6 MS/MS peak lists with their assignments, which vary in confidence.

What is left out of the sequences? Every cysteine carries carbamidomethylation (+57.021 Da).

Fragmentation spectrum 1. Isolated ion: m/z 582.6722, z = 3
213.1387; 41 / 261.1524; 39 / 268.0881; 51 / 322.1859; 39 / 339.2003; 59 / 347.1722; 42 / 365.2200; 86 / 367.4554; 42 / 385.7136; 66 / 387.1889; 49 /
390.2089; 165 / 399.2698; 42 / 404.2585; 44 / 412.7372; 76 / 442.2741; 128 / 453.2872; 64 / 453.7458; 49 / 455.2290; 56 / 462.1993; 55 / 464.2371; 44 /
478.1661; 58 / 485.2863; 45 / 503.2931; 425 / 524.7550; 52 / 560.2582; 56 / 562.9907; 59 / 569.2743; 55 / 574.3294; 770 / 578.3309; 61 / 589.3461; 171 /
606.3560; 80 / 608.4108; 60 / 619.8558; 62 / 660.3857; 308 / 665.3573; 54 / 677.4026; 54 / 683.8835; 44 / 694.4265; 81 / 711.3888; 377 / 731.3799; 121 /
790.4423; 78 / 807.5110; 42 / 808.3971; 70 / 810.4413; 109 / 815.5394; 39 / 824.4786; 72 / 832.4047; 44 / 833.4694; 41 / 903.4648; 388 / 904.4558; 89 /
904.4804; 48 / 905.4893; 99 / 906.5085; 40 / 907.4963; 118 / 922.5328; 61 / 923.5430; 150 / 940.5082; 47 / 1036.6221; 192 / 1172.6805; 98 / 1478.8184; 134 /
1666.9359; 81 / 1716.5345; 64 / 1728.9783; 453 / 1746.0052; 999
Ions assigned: 390.2089 = y4; 503.2931 = y5 +L; 574.3294 = y6 +A; 711.3888 = y7 +H; 824.4786 = y8 +L; 412.7372 = y8^2; 1478.8184 = y14; 694.4265 = b6; 807.5110 = b7 +L; 404.2585 = b7^2; 922.5328 = b8 +D; 1172.6805 = b10 +LH; 485.2863 = y5-H2O; 365.2200 = b3-NH3; 677.4026 = b6-NH3; 339.2003 = b6-NH3^2; 578.3309 = b10-NH3^2; 1746.0052 = precursor; 322.1859 = LHA internal
Ranked matches: {"(+26)-KLNQALLDLHALGSAR": "tentative"}
Neutral mass: 1744.995 Da

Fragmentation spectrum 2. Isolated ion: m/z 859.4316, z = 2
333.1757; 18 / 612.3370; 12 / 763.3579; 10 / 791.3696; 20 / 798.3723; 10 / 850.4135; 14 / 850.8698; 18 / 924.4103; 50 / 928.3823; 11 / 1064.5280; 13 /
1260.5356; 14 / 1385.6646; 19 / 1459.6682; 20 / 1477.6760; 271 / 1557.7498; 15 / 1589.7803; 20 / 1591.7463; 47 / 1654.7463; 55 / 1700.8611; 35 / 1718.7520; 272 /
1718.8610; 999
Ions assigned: 1064.5280 = y11; 1589.7803 = y16; 1459.6682 = y15-NH3; 850.4135 = precursor-H2O^2
Ranked matches: {"KLPAEN(deam)GSSSAETLNAK": "speculative"}
Neutral mass: 1716.849 Da

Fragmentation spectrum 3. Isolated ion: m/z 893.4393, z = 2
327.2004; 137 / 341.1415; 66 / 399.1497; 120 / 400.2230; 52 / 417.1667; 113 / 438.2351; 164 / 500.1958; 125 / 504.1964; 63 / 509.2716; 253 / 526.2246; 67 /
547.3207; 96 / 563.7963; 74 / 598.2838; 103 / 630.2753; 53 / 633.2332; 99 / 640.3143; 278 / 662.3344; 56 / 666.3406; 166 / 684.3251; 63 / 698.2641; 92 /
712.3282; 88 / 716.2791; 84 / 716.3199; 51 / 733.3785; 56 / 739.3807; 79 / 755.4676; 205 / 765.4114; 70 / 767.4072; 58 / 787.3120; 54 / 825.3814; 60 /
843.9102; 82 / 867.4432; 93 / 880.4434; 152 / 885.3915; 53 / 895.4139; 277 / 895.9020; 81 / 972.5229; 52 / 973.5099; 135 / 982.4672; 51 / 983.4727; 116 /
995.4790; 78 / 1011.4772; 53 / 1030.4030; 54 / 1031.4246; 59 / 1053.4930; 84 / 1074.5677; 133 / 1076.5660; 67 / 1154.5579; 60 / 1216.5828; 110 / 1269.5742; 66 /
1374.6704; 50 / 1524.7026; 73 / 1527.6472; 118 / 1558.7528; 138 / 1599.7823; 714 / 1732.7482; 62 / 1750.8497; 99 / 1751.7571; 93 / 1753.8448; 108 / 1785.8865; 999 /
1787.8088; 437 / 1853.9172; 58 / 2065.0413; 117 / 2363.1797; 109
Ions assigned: 547.3207 = y5; 733.3785 = y7 +AN(deam); 1074.5677 = y10 +PLM; 1374.6704 = y13 +DAN; 1599.7823 = y15 +PQ; 843.9102 = y16^2 +S; 598.2838 = b6; 712.3282 = b7 +N; 1785.8865 = precursor
Ranked matches: {"VSPQDANPLMAN(deam)GTLTR": "tentative"}
Neutral mass: 1784.864 Da

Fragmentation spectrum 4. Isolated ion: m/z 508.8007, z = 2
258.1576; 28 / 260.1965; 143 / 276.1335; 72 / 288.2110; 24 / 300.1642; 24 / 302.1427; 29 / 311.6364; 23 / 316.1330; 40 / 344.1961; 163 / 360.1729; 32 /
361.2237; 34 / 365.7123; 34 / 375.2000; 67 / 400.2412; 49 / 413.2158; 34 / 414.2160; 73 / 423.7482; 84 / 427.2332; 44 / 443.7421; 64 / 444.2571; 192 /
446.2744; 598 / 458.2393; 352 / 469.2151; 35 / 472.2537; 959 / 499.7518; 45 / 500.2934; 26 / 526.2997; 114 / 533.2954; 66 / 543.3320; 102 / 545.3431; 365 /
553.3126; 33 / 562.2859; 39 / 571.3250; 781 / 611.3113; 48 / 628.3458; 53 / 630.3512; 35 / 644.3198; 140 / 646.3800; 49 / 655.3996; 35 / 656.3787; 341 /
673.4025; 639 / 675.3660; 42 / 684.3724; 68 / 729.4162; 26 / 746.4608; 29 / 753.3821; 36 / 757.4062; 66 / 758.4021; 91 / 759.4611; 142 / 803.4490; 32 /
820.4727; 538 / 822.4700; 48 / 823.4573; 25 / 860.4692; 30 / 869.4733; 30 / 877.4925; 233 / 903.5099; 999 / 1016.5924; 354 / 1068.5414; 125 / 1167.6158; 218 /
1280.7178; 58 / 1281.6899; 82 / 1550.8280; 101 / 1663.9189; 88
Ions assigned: 260.1965 = y2 +LK; 446.2744 = y3 +W; 545.3431 = y4 +V; 673.4025 = y5 +Q; 820.4727 = y6 +F; 877.4925 = y7 +G; 344.1961 = b3 +(+26)-LGF; 472.2537 = b4 +Q; 571.3250 = b5 +V; 757.4062 = b6 +W; 656.3787 = y5-NH3; 803.4490 = y6-NH3; 860.4692 = y7-NH3; 553.3126 = b5-H2O; 444.2571 = a4; 543.3320 = a5; 500.2934 = precursor-NH3^2; 1016.5924 = precursor; 276.1335 = FQ internal; 375.2000 = FQV internal; 414.2160 = QVW internal
Ranked matches: {"(+26)-LGFQVWLK": "good"}
Monoisotopic mass: 1015.5855 Da
Matched intensity: 61%
Neutral mass: 1015.587 Da
Order not shown by the fragments: L7-K8

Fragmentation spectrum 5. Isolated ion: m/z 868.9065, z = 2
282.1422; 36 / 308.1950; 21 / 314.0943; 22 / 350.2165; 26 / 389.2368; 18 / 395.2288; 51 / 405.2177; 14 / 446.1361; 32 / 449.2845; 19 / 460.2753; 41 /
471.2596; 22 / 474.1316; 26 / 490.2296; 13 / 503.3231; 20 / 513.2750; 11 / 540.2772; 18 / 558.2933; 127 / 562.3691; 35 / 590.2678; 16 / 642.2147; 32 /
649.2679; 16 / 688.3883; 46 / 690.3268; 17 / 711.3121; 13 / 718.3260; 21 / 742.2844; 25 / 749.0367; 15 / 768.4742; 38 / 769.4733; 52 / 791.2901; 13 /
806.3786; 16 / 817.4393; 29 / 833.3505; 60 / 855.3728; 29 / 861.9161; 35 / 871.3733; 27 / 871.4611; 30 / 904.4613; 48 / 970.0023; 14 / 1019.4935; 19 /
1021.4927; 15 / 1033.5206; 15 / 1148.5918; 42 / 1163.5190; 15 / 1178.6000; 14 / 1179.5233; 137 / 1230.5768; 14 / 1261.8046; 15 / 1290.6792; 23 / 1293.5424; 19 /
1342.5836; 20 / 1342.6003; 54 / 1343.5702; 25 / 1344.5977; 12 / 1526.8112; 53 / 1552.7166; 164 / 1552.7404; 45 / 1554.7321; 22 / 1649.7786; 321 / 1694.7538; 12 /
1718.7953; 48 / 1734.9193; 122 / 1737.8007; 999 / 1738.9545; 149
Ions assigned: 389.2368 = y3 +ELK; 460.2753 = y4 +A; 688.3883 = y6 +ID; 817.4393 = y7 +E; 904.4613 = y8 +S; 1019.4935 = y9 +D; 1179.5233 = y10 +C; 590.2678 = y10^2; 1342.5836 = y11 +Y; 1552.7166 = y13 +PL; 1649.7786 = y14 +P; 282.1422 = b3 +SPP; 395.2288 = b4 +L; 558.2933 = b5 +Y; 718.3260 = b6 +C; 833.3505 = b7 +D; 540.2772 = b5-H2O; 690.3268 = a6; 308.1950 = PPL internal; 471.2596 = PPLY internal; 649.2679 = PLYCD internal
Ranked matches: {"SPPLYCDSEIDAELK": "firm"}
Monoisotopic mass: 1735.7975 Da
Matched intensity: 35%
Neutral mass: 1735.798 Da
Order not shown by the fragments: I10-D11, E13-K15

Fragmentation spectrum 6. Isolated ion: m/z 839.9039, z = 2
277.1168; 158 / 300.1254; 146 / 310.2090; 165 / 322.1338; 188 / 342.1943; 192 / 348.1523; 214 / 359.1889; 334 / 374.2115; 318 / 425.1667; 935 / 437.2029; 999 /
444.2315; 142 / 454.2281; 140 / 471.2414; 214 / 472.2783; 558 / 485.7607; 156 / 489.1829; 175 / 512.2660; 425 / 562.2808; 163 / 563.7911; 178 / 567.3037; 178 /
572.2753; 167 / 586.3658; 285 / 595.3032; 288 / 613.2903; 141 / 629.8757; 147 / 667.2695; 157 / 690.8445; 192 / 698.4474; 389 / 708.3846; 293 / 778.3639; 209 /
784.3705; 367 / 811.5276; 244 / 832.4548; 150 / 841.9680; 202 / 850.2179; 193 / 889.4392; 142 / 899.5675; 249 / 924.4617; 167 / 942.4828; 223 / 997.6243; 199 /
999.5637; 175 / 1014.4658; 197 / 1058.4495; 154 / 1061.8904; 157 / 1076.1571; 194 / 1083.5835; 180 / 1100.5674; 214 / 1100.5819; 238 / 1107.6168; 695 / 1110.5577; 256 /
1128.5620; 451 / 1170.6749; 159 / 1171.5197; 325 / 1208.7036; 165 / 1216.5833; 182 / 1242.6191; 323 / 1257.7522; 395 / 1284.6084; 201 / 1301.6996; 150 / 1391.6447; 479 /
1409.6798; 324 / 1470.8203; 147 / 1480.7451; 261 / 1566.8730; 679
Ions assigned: 437.2029 = y4; 595.3032 = b5; 708.3846 = b6 +L; 942.4828 = b8 +FS; 1128.5620 = b9 +W; 1242.6191 = b10 +N; 1110.5577 = b9-H2O; 613.2903 = b10-NH3^2; 1409.6798 = b12-NH3; 567.3037 = a5; 1100.5674 = a9
Ranked matches: {"TWGLHLFSWNPSYA": "fair"}
Neutral mass: 1677.793 Da

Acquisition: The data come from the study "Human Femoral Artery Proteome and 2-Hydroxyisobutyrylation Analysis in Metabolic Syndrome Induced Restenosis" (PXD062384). The sample material stems from Homo sapiens. The study examines how metabolic syndrome relates to restenosis after stenting in peripheral arterial disease, profiling the proteome and lysine 2-hydroxyisobutyrylation (Khib) in human femoral artery tissue. Whole-proteome and Khib-modified peptide analyses were performed on restenotic vessels from patients with and without metabolic syndrome. Tissue ground in liquid nitrogen, lysed in Triton X-100 buffer with protease inhibitors, acetone precipitated, trypsin digested, reduced and alkylated, desalted on Strata X SPE; Khib peptide enrichment for the modification analysis; timsTOF Pro LC-MS/MS. Cleavage enzyme: trypsin. Analysis was carried out on timsTOF Pro. Fragment m/z values are singly charged equivalents where a charge could be assigned, and as recorded otherwise.